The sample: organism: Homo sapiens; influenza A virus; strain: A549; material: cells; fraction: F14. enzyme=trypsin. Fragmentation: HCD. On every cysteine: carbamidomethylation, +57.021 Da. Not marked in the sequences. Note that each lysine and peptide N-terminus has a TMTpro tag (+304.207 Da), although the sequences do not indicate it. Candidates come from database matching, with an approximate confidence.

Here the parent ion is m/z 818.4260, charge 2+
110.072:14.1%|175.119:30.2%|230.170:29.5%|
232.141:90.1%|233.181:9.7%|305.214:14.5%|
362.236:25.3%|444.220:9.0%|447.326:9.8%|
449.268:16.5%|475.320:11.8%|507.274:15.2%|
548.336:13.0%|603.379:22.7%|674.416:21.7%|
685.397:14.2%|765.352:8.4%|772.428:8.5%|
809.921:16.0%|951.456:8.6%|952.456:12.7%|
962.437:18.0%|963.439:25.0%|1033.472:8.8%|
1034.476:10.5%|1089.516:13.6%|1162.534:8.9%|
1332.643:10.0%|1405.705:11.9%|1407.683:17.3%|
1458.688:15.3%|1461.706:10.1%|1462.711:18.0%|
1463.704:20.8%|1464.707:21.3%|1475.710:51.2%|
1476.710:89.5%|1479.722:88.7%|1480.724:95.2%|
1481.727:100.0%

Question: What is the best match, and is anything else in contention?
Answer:
* GSVHSVSFSPDGR (confident)

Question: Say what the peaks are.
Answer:
110.072 H immonium
175.119 y1
232.141 y2
305.214 whole tag
362.236 b1
444.220 y4
449.268 b2
548.336 b3
685.397 b4
765.352 y7
772.428 b5
951.456 y9

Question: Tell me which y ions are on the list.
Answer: y1, y2, y4, y7 and y9.

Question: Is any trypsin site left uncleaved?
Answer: None present.

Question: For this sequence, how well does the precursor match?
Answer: The computed m/z is 818.4241; the error is therefore +2.3 ppm.

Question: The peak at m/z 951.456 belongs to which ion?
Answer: Peak at m/z 951.456, assigned y9: the last 9 residues (SVSFSPDGR), charge 1+.